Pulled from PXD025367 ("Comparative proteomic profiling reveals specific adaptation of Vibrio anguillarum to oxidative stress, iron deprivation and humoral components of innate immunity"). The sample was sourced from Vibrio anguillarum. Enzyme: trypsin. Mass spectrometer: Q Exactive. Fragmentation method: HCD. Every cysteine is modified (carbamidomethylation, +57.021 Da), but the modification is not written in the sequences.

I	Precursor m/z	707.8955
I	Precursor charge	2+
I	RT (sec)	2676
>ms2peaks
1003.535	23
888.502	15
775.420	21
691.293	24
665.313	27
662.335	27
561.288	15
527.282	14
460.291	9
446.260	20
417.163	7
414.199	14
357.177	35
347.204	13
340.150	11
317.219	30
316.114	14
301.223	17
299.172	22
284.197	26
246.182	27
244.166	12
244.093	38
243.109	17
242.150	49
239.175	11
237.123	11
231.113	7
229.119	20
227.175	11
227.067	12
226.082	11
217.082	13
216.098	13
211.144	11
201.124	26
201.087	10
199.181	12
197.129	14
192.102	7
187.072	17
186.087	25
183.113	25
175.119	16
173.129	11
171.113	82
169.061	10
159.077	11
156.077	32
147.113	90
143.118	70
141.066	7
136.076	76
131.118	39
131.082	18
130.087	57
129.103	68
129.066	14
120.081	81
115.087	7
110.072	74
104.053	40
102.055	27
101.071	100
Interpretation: LGLQDLLTDEAVK (99%)
Mods: none
Calculated mass: 1413.7715 Da
Precursor mass error: +3.5 ppm
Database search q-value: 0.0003
From protein: Pyruvate dehydrogenase E1 component (aceE, A0A289G9Q7)
Residues: 423-435
Organism: Vibrio anguillarum
Precursor neutral mass: 1413.776 Da
Peak assignments:
101.071  imm Q
147.113  y1
171.113  b2
143.118  a2
129.103  y1-H2O
130.087  y1-NH3
357.177  int(LQD)
317.219  y3
102.055  imm E
662.335  y6
246.182  y2
284.197  b3
1003.535  y9
299.172  int(GLQ)
775.420  y7
446.260  y4
561.288  y5
888.502  y8
316.114  int(DEA)
414.199  int(GLQD)
527.282  b5
417.163  int(TDEA)